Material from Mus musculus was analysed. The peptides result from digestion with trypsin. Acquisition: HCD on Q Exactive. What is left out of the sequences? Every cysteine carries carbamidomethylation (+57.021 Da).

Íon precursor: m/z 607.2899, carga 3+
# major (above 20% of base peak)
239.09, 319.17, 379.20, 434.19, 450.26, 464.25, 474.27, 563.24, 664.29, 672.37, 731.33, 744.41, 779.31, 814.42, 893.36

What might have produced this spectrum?
RATQK(+114.04)DLNDTEDSGR [confident, 99%]

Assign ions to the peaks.
y3 319.17, y4 434.19, b7 2+ 464.25, y5 563.24, y6 664.29, y7 779.31, b6 814.42, y8 893.36

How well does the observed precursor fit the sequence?
A theoretical m/z of 607.2892 puts the error at +1.2 ppm.

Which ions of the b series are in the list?
b6 and b7.

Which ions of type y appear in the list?
y3, y4, y5, y6, y7 and y8.